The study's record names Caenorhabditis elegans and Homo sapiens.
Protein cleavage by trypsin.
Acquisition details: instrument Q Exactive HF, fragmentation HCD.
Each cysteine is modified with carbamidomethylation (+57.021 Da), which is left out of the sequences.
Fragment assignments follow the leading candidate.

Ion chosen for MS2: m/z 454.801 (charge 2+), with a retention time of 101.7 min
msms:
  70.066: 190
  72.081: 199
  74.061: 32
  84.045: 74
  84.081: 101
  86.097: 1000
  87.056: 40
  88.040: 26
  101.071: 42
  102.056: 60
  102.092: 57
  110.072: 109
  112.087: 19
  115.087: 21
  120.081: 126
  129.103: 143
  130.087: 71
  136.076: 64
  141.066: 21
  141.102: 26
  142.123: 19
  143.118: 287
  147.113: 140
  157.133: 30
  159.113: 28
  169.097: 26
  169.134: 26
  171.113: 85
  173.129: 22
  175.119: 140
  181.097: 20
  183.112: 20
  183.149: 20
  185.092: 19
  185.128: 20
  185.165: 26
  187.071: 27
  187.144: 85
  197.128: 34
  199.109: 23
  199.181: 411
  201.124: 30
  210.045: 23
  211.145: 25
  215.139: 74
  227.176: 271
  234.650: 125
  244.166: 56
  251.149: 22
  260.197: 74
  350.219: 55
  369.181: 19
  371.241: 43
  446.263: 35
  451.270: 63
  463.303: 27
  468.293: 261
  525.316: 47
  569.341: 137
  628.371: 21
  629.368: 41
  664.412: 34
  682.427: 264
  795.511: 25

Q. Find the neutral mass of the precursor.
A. That works out to 907.587 Da: (m/z − 1.00728) × 2.

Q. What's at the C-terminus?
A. R, that is, arginine.

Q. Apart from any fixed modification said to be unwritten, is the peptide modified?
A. The answer is no.

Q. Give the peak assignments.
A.
mz,ion
175.119,y(1)
371.241,y(3)
468.293,y(4)
234.650,y(4)(2+)
569.341,y(5)
682.427,y(6)
795.511,y(7)
227.176,b(2)
451.270,y(4)-NH3
664.412,y(6)-H2O
199.181,a(2)
169.134,internal PV-CO
171.113,internal TP-CO
181.097,internal TP-H2O
187.144,internal LT-CO
197.128,internal PV
199.109,internal TP
215.139,internal LT
70.066,imm. P
72.081,imm. V
74.061,imm. T
86.097,imm. L/I
112.087,imm. R-NH3

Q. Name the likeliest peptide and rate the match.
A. LLLTPPVR - very strong

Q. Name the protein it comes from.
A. Nuclear migration and anchoring protein unc-84 (unc-84, Q20745, Caenorhabditis elegans), residues 40 to 47.